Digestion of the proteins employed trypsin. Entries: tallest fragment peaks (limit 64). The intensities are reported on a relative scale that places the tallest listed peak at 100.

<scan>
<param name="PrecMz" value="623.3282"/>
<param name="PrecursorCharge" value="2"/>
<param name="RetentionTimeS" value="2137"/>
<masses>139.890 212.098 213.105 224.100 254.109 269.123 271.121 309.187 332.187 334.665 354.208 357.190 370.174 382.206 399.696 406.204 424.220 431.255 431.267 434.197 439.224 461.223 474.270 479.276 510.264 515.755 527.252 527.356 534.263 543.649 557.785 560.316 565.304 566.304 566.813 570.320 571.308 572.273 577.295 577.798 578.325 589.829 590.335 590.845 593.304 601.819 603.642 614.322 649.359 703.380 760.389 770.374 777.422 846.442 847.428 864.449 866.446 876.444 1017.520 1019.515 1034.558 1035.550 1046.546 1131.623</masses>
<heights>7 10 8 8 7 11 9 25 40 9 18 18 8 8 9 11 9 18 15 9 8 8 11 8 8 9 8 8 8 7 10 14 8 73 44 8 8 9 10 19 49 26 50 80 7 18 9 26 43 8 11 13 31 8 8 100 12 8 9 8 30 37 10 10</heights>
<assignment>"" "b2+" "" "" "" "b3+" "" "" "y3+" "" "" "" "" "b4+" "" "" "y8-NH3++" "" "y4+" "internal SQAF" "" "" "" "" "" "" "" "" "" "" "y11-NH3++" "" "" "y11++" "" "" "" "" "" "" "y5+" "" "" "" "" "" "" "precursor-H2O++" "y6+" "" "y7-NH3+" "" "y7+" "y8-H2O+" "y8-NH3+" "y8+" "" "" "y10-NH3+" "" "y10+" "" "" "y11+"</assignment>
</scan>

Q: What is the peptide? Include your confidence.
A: [Carbamidomethyl]-GPGLSQAFVGQK
How sure: probable, 85%
Close rivals: something else, outside chance, 15%

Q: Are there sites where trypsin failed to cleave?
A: The peptide contains none.

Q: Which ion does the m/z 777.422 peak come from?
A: That peak, m/z 777.422, is y7+: the last 7 residues (QAFVGQK), charge 1+.

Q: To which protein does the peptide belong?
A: Filamin-C (FLNC, Q14315), residues 2642 to 2653.